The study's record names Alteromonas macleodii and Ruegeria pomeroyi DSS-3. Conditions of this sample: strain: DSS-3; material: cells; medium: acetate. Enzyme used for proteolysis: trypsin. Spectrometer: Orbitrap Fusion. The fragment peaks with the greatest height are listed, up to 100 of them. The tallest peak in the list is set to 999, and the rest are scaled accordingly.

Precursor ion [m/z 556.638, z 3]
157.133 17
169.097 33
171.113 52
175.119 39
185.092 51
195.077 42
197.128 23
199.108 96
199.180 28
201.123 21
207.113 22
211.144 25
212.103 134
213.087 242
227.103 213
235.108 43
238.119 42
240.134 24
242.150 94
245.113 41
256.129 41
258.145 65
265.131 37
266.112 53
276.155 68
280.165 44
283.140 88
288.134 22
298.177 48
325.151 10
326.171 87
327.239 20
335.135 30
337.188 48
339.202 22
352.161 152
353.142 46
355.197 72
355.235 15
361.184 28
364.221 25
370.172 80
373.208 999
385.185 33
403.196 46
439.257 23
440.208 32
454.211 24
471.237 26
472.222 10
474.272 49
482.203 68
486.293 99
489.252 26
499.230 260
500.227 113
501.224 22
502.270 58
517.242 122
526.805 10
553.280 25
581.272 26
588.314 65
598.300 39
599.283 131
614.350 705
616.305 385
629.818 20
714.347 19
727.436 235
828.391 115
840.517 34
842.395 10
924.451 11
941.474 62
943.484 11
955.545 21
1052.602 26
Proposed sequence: NPASFVPDILGALPEK
Conf.: 99%
Mods: none
Bond coverage: 12 of 15
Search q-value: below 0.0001
Protein match: Uncharacterized protein (SPO1034, Q5LUL9)
Position in protein: 126-141
Organism: Ruegeria pomeroyi
Measured neutral mass: 1666.892 Da
Peak annotations: [(169.097, "int. PA"), (171.113, "int. LG"), (185.092, "int. PD-CO"), (195.077, "b2-NH3+"), (197.128, "int. VP"), (199.108, "int. PE-CO"), (207.113, "int. SF-CO"), (211.144, "int. LP"), (212.103, "b2+"), (213.087, "int. PD"), (227.103, "int. PE"), (235.108, "int. SF"), (238.119, "int. PAS-H2O"), (242.150, "int. LGA"), (256.129, "int. PAS"), (258.145, "y2-H2O+"), (265.131, "b3-H2O+"), (266.112, "b3-NH3+"), (276.155, "y2+"), (283.140, "b3+"), (326.171, "int. PDI"), (339.202, "int. GALP"), (352.161, "b4-H2O+"), (353.142, "b4-NH3+"), (355.197, "y3-H2O+"), (355.235, "int. ILGA"), (364.221, "y7++"), (370.172, "b4+"), (373.208, "y3+"), (403.196, "int. PASF"), (439.257, "int. PDIL"), (486.293, "y4+"), (499.230, "b5-H2O+"), (502.270, "int. PASFV"), (517.242, "b5+"), (526.805, "y10++"), (588.314, "a6+"), (598.300, "b6-H2O+"), (599.283, "b6-NH3+"), (614.350, "y6+"), (616.305, "b6+"), (727.436, "y7+"), (828.391, "b8+"), (840.517, "y8+"), (924.451, "b9-NH3+"), (941.474, "b9+"), (955.545, "y9+"), (1052.602, "y10+")]